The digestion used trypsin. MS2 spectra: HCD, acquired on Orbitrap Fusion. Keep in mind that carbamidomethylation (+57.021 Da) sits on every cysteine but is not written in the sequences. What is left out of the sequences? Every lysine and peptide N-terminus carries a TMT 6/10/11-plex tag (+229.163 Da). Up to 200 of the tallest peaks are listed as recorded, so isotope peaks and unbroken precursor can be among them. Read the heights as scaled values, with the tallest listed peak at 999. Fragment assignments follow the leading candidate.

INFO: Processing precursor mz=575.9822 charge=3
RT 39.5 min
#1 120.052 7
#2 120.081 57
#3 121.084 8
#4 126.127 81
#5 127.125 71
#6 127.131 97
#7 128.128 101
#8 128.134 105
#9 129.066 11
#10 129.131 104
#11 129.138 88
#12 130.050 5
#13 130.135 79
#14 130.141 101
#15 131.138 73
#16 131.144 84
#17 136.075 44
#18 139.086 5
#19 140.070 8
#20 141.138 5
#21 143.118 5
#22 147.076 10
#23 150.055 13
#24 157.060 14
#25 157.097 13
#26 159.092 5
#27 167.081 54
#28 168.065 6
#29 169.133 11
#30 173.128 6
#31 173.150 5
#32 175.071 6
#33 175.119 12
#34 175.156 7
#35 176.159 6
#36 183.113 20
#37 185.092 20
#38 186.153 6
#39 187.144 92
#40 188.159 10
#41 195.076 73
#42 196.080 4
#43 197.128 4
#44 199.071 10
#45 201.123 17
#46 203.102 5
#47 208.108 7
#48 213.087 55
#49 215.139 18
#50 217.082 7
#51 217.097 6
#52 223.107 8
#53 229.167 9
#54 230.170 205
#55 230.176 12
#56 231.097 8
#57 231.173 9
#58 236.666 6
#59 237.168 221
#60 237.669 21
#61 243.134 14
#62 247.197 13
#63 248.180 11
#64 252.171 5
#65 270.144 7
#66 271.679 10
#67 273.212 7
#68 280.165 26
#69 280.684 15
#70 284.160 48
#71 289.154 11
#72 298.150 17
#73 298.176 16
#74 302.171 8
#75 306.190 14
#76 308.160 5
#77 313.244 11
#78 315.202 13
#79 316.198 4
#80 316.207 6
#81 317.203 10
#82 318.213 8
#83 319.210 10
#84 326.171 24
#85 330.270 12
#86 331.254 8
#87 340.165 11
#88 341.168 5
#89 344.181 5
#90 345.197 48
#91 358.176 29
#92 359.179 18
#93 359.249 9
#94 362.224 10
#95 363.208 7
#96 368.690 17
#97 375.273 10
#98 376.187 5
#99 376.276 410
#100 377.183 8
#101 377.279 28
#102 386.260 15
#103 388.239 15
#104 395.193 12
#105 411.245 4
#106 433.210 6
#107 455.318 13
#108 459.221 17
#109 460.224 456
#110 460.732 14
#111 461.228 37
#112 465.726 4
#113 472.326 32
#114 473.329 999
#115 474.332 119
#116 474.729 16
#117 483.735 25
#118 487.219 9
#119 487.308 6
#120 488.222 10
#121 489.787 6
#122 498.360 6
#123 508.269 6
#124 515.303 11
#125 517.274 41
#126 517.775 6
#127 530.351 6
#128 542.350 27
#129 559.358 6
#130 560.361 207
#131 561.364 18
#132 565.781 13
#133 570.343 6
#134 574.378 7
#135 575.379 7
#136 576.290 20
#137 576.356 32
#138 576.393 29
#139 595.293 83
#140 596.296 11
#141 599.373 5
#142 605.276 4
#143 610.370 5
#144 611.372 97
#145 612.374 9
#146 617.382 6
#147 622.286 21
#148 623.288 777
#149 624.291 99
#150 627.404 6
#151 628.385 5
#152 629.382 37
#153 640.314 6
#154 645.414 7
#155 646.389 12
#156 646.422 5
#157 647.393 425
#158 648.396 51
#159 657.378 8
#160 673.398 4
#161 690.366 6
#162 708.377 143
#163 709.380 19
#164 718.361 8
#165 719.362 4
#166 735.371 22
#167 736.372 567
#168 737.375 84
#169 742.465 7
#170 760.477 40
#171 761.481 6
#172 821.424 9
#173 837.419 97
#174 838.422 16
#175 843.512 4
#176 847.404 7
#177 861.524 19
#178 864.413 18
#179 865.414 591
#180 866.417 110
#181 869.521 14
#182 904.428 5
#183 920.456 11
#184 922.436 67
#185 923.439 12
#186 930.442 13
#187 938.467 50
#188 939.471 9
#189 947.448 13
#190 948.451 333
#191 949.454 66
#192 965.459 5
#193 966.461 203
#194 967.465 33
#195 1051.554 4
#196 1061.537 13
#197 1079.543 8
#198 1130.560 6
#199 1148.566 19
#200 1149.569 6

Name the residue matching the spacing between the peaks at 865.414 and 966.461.
The step is 101.047; threonine (T) has residue mass 101.048 and matches it.

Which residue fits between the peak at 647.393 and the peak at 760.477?
The gap equals 113.084 and corresponds to leucine or isoleucine (L/I), which has a residue mass of 113.084.

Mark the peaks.
126.127 (reporter); 127.125 (reporter); 127.131 (reporter); 128.128 (reporter); 128.134 (reporter); 129.131 (reporter); 129.138 (reporter); 130.135 (reporter); 130.141 (reporter); 131.138 (reporter); 131.144 (reporter); 136.075 (imm(Y)); 147.076 (int(SS-CO)); 157.060 (int(SS-H2O)); 157.097 (int(SP-CO)); 167.081 (int(SP-H2O)); 173.128 (int(LS-CO)); 175.071 (int(SS)); 183.113 (int(LS-H2O)); 185.092 (int(SP)); 187.144 (int(TL-CO)); 197.128 (int(TL-H2O)); 201.123 (int(LS)); 203.102 (int(ET-CO)); 213.087 (int(ET-H2O)); 215.139 (int(TL)); 230.170 (intact tag); 231.097 (int(ET)); 231.173 (intact tag+i); 237.168 (y(2)^2); 237.669 (y(2)^2+i); 243.134 (int(LE)); 271.679 (y(3)-H2O^2); 280.684 (y(3)^2); 284.160 (int(TLS-H2O)); 302.171 (int(TLS)); 317.203 (a(1)); 326.171 (int(LET-H2O)); 344.181 (int(LET)); 345.197 (b(1)); 359.249 (y(1)-NH3); 376.276 (y(1)); 377.279 (y(1)+i); 455.318 (y(2)-H2O); 460.224 (b(2)); 461.228 (b(2)+i); 473.329 (y(2)); 474.332 (y(2)+i); 542.350 (y(3)-H2O); 560.361 (y(3)); 561.364 (y(3)+i); 595.293 (a(3)); 596.296 (a(3)+i); 605.276 (b(3)-H2O); 623.288 (b(3)); 624.291 (b(3)+i); 629.382 (y(4)-H2O); 647.393 (y(4)); 648.396 (y(4)+i); 708.377 (a(4)); 709.380 (a(4)+i); 718.361 (b(4)-H2O); 719.362 (b(4)-H2O+i); 736.372 (b(4)); 737.375 (b(4)+i); 742.465 (y(5)-H2O); 760.477 (y(5)); 761.481 (y(5)+i); 837.419 (a(5)); 838.422 (a(5)+i); 843.512 (y(6)-H2O); 847.404 (b(5)-H2O); 861.524 (y(6)); 865.414 (b(5)); 866.417 (b(5)+i); 938.467 (a(6)); 939.471 (a(6)+i); 948.451 (b(6)-H2O); 949.454 (b(6)-H2O+i); 966.461 (b(6)); 967.465 (b(6)+i); 1051.554 (a(7)); 1061.537 (b(7)-H2O); 1079.543 (b(7)); 1148.566 (b(8)-H2O); 1149.569 (b(8)-H2O+i)

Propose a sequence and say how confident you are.
DDYLETLSSPK
Probability correct: 99%

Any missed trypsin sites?
None were missed.

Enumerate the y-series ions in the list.
y1, y2, y3, y4, y5 and y6.

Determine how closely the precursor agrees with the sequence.
Error in ppm: +0.5 (calculated m/z 575.9819).

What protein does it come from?
SH3-containing GRB2-like protein 3-interacting protein 1 (Sgip1, P0DJJ3), residues 390 to 400 (not unique: other genes encoding it, 1).